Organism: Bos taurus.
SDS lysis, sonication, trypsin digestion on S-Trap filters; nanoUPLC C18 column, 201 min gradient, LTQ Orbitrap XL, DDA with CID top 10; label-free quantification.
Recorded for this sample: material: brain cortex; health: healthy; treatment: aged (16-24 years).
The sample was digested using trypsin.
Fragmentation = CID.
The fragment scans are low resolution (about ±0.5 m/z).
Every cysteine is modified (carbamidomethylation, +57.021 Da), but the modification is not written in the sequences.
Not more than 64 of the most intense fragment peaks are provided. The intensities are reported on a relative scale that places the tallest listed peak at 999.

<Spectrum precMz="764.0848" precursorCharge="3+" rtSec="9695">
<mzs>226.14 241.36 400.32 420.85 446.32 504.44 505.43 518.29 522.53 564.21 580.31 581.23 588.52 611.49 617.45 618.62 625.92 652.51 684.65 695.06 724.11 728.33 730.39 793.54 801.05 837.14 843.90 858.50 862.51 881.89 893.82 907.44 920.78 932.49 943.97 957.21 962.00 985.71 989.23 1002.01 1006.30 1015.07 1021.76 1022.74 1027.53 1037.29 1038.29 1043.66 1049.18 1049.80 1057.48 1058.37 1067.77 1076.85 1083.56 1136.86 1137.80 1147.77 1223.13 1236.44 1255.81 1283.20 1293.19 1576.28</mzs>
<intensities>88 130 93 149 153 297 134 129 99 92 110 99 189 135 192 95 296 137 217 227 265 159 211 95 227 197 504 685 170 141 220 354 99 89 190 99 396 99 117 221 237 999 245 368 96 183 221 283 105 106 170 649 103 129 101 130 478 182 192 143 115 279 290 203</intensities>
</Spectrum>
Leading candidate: LFEKPLDPQSIYQLIEISR isolated at M+1
How sure: 50%
Alternative assignments: LFEKPLDPQ[Deamidated]SIYQLIEISR, 30%
Organism: Bos taurus
Peak annotations (first sequence): 504.44 -> y4; 617.45 -> y5; 730.39 -> y6; 858.50 -> y7; 1021.76 -> y8; 611.49 -> y10++; 724.11 -> y12++; 518.29 -> b4; 837.14 -> b14++; 893.82 -> b15++; 1058.37 -> b18++; 1137.80 -> b10-H2O; 1049.18 -> b18-H2O++; 505.43 -> y4 isotope; 618.62 -> y5 isotope